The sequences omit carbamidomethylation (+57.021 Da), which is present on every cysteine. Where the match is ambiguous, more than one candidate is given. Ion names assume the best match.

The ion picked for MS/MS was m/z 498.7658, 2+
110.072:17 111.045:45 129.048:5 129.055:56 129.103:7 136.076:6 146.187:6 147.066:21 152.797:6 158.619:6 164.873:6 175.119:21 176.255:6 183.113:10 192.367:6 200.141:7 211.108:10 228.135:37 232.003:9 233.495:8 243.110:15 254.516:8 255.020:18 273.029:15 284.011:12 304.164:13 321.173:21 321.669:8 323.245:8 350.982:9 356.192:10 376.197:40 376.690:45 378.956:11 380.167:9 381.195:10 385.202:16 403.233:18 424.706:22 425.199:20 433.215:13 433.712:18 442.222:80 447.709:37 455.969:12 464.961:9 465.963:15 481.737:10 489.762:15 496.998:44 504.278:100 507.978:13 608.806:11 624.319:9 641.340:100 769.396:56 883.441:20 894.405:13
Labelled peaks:
175.119: y1
304.164: y2
403.233: y3
504.278: y4
641.340: y5
321.173: y5(2+)
769.396: y6
385.202: y6(2+)
883.441: y7
442.222: y7(2+)
228.135: b2
356.192: b3
624.319: y5-NH3
376.197: y6-H2O(2+)
376.690: y6-NH3(2+)
433.215: y7-H2O(2+)
433.712: y7-NH3(2+)
211.108: b2-NH3
200.141: a2
489.762: prec-H2O(2+)
243.110: int. NQ
380.167: int. NQH
110.072: immonium H
Candidate: INQHTVER
Confidence: almost certain
Chemical formula: C41H69N15O14 | Calculated monoisotopic mass: 995.5148 Da | Share of listed intensity explained: 58% | Cleavages seen: 7 of 7 | Protein: Zinc finger CCCH domain-containing protein 8 (ZC3H8, Q8N5P1) | Residues: 184-191 | Protein's organism: Homo sapiens | Observed mass: 995.517 Da | Order not fixed by the main ion series: none

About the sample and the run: Source organism: Homo sapiens. Peptides were fragmented with HCD.